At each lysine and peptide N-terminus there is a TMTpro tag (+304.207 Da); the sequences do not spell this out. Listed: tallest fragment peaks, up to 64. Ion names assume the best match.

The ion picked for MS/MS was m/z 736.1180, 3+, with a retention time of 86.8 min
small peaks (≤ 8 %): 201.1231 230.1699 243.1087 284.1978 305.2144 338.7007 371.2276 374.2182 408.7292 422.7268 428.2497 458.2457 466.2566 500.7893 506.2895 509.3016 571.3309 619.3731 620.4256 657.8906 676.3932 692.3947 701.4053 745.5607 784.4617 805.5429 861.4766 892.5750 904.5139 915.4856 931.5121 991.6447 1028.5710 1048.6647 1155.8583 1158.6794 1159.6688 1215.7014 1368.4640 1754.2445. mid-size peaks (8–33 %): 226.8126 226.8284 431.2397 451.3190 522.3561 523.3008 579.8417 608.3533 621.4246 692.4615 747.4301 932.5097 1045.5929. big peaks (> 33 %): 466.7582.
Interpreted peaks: 451.3190 y1 | 522.3561 y2 | 621.4246 y3 | 692.4615 y4 | 805.5429 y5 | 892.5750 y6 | 991.6447 y7 | 1048.6647 y8 | 506.2895 b2 | 619.3731 b3 | 676.3932 b4 | 747.4301 b5 | 861.4766 b6 | 932.5097 b7 | 1045.5929 b8 | 1158.6794 b9 | 1215.7014 b10 | 915.4856 b7-NH3 | 1028.5710 b8-NH3 | 904.5139 a7 | 201.1231 int SL | 243.1087 int GAN | 284.1978 int ILG | 371.2276 int VSLA | 305.2144 intact tag
Interpretation: SNLGANAILGVSLAVAK
Confidence: 0.99
Not ruled out: -
Mods: only the fixed ones
Formula: C86[13C]14H174N22[15N]4O28
Error: -0.9 ppm
Explained intensity: 44%
Cleavages seen: 15 of 16
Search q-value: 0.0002

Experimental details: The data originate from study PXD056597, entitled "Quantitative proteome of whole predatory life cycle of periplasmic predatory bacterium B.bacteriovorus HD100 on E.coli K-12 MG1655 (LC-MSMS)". The sample was taken from Bdellovibrio bacteriovorus HD100. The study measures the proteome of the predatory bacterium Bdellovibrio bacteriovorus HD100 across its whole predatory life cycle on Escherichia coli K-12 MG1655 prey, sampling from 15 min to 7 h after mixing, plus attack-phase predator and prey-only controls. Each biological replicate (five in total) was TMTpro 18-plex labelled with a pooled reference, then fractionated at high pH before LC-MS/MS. Recorded for this sample: strain: HD100 and K-12 MG1655; material: cell pellet; genotype: wild type; medium: Ca/HEPES buffer. Digestion enzyme: trypsin. The instrument was Orbitrap Fusion Lumos.